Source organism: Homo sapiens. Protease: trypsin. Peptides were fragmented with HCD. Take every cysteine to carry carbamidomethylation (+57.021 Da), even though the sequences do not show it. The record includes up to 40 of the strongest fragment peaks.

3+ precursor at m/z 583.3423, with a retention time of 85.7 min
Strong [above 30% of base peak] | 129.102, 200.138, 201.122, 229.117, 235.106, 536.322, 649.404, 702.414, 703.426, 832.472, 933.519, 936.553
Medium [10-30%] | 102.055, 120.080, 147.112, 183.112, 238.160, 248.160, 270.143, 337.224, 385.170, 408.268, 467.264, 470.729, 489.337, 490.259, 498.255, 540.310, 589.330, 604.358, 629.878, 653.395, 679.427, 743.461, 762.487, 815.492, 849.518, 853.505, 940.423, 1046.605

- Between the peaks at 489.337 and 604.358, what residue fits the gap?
  Taking the difference yields 115.021, in agreement with aspartate (D), residue mass 115.027.

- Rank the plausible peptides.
  #1 DFKVVLLTEVDKLTK | near certain

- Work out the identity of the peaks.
  y1-H2O at 129.102; y8 at 933.519; y6 at 703.426; b6 at 702.414; y7 at 832.472; a2 at 235.106; y5 at 604.358; b5 at 589.330; y8++ at 467.264; F immonium at 120.080; y1 at 147.112; b7 at 815.492; y4 at 489.337; b4 at 490.259; y13++ at 743.461; y11++ at 629.878; E immonium at 102.055; y2 at 248.160; y9 at 1046.605

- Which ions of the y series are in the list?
  y1, y2, y4, y5, y6, y7, y8, y9, y11 and y13.

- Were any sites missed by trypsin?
  The chain stayed uncut after K3 and K12, which makes 2.

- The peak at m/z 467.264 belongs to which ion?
  Ion: y8++. m/z: 467.264. Corresponds to the last 8 residues (TEVDKLTK), charge 2+.

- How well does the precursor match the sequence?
  That is an error of -4.6 ppm, since the calculated m/z is 583.3450.